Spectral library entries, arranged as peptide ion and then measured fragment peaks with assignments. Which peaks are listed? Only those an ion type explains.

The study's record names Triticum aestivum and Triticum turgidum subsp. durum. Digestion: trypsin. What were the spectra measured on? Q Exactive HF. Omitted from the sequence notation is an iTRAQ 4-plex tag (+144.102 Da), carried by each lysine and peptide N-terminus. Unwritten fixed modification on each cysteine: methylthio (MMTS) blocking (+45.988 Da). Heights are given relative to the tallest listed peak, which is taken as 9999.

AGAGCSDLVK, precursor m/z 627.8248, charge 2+
1254.634,9999 <precursor>;291.214,2265 <y1>;752.279,1963 <b7>
1039.503,1418 <y9>;145.109,1204 <tag ion>;503.365,973 <y3>
865.358,839 <b8>;390.282,726 <y2>;188.151,617 <a1>
216.146,594 <b1>;964.426,513 <b9>;344.206,434 <b3>
911.436,416 <y7>;982.467,365 <y8>;401.225,329 <b4>
316.209,326 <a3>;705.420,292 <y5>;734.268,194 <b7-18>
854.427,187 <y6>;618.394,164 <y4>
Match probability: 99%

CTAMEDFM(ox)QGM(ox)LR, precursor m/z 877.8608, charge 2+
466.188,9999 <b3>;841.296,6002 <b6>;145.109,5805 <tag ion>
175.119,3050 <y1>;395.150,2927 <b2>;294.106,2871 <b1>
726.270,2593 <b5>;597.231,2577 <b4>;850.418,2489 <y7-64>
1225.527,2463 <y10-64>;266.110,2421 <a1>;1289.524,2178 <y10>
1158.472,1745 <y9>;703.349,1670 <y6-64>;438.194,1655 <a3>
988.385,1633 <b7>;101.071,1597 <imm(Q)>;960.376,1564 <a7>
Match probability: 99%